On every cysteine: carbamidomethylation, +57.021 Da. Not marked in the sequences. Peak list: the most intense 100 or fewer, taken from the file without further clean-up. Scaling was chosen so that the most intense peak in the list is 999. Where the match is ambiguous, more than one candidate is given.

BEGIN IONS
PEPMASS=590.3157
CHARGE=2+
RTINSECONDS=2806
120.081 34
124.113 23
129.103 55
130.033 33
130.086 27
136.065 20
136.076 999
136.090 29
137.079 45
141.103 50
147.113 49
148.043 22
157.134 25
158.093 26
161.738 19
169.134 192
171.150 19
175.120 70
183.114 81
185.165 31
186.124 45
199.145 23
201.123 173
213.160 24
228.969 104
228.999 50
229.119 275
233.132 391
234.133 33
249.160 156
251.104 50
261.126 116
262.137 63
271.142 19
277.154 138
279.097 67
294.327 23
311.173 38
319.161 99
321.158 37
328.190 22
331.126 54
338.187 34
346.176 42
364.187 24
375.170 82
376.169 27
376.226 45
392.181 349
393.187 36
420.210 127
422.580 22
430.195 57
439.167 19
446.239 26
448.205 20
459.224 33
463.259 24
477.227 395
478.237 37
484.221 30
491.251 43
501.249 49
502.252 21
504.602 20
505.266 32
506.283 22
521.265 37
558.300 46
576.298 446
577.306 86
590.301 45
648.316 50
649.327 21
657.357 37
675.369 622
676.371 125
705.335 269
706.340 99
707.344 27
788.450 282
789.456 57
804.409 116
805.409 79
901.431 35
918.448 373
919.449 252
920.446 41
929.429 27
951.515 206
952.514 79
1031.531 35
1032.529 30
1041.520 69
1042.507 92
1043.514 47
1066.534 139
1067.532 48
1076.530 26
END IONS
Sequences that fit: {"LDYLVVGTGDK": 0.99}
Modified residues: none; Calculated monoisotopic mass: 1178.6183 Da; Precursor mass error: -1.2 ppm; Share of listed intensity explained: 59%; Backbone bonds with an ion: 10 of 10; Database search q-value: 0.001; Observed mass: 1178.617 Da
Ion assignments: y_1-H2O at 129.103, y_1-NH3 at 130.086, Imm-Y at 136.076, Imm-Y iso1 at 137.079, y_1 at 147.113, int. VV-CO at 171.150, int. LV-CO at 185.165, int. VV at 199.145, a_2 at 201.123, int. LV at 213.160, b_2 at 229.119, int. YL-CO at 249.160, int. DY-CO at 251.104, y_2 at 262.137, int. YL at 277.154, int. DY at 279.097, y_3 at 319.161, int. GTGD at 331.126, y_7++ at 338.187, a_3 at 364.187, int. YLV at 376.226, b_3 at 392.181, b_3 iso1 at 393.187, y_4 at 420.210, y_5-H2O at 459.224, y_5 at 477.227, int. DYLV at 491.251, b_4 at 505.266, y_6 at 576.298, y_6 iso1 at 577.306, y_7-H2O at 657.357, y_7 at 675.369, y_7 iso1 at 676.371, y_8 at 788.450, y_8 iso1 at 789.456, y_9 at 951.515, y_9 iso1 at 952.514, y_10 at 1066.534, y_10 iso1 at 1067.532

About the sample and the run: Recorded for this sample: organism: Metallosphaera javensis; material: whole cells; treatment: none (host monoculture). enzyme=trypsin. How were the spectra acquired? On Orbitrap Exploris 480, using HCD.